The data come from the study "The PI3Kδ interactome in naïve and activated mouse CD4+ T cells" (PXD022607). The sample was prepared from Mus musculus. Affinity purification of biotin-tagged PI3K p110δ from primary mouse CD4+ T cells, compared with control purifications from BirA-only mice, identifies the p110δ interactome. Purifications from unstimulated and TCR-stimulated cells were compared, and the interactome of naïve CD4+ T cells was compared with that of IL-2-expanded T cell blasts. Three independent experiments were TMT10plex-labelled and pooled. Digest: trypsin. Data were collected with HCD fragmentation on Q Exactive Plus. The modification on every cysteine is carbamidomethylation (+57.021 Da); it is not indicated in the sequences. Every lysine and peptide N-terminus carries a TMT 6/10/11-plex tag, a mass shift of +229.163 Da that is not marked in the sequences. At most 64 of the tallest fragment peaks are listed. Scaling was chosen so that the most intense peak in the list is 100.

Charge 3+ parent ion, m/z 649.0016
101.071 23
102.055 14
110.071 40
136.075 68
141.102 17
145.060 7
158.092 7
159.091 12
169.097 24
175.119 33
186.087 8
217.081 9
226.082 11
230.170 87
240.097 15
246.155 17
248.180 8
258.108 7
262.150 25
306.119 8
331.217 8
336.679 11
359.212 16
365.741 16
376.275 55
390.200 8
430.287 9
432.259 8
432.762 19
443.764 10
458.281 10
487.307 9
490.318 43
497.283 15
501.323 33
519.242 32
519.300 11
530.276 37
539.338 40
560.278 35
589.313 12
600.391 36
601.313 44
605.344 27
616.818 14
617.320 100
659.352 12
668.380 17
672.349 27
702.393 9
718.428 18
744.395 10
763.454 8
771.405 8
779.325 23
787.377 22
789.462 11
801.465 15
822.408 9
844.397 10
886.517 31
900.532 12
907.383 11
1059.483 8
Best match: AGGDAADGSQPALDNK, very strong, 99%
Modifications: only the fixed ones; Chemical formula: C75[13C]8H135N21[15N]2O30; Error: -6.4 ppm; Explained intensity: 34%; Backbone bonds with an ion: 11 of 15; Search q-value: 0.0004; Residues the ladder does not order: A1-D4, S9-Q10
Peak identities:
mz,ion
101.07,immonium Q
230.17,whole tag
258.11,int(DAA)
376.28,y_1
443.76,y_6++
490.32,y_2
530.28,b_4
601.31,b_5
605.34,y_3
672.35,b_6
718.43,y_4
787.38,b_7
789.46,y_5
844.40,b_8
886.52,y_6
1059.48,b_10